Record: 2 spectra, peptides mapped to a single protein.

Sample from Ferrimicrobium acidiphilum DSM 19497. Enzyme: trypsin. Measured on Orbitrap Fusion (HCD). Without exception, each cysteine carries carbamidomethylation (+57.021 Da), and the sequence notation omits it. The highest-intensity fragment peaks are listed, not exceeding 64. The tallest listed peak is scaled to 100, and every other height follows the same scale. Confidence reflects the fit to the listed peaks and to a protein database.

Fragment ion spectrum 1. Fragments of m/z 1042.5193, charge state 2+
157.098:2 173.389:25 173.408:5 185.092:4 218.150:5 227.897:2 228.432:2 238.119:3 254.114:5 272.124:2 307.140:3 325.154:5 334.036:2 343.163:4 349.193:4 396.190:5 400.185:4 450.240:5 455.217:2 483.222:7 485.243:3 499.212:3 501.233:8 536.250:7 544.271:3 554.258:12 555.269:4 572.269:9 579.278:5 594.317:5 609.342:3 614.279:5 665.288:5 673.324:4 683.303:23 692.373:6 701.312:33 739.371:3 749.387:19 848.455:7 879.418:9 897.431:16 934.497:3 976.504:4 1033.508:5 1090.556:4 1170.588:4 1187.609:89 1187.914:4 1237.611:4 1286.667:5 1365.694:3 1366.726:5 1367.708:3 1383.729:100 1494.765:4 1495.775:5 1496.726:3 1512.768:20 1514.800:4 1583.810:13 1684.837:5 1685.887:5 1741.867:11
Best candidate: SPSAGTAEPVPNQVGLETMAK, very high, 99%
Interpreted peaks: 218.150 (y2), 349.193 (y3), 450.240 (y4), 579.278 (y5), 692.373 (y6), 749.387 (y7), 848.455 (y8), 976.504 (y9), 1090.556 (y10), 1187.609 (y11), 594.317 (y11²⁺), 1286.667 (y12), 1383.729 (y13), 1512.768 (y14), 1583.810 (y15), 1684.837 (y16), 1741.867 (y17), 185.092 (b2), 272.124 (b3), 343.163 (b4), 400.185 (b5), 501.233 (b6), 572.269 (b7), 701.312 (b8), 897.431 (b10), 1170.588 (y11-NH3), 1365.694 (y13-H2O), 1366.726 (y13-NH3), 1494.765 (y14-H2O), 1495.775 (y14-NH3), 254.114 (b3-H2O), 325.154 (b4-H2O), 483.222 (b6-H2O), 554.258 (b7-H2O), 683.303 (b8-H2O), 879.418 (b10-H2O), 157.098 (a2), 544.271 (a7), 1033.508 (p-H2O²⁺)

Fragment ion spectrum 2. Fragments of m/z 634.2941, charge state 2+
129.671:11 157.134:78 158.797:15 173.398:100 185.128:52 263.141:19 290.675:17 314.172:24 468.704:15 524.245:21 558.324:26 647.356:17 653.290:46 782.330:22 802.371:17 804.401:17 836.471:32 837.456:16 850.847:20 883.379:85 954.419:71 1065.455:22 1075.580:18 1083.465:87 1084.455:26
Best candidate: ALEATEEDYAR, very high, 99%
Interpreted peaks: 524.245 (y4), 653.290 (y5), 782.330 (y6), 883.379 (y7), 954.419 (y8), 1083.465 (y9), 185.128 (b2), 314.172 (b3), 468.704 (y8-H2O²⁺), 1065.455 (y9-H2O), 157.134 (a2)

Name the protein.
Gamma-glutamyl phosphate reductase (proA, A0A0D8FY30).

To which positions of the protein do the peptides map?
SPSAGTAEPVPNQVGLETMAK (22-42), ALEATEEDYAR (328-338).

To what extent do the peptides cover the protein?
The peptides cover 32 of the 444 residues, i.e. 7%.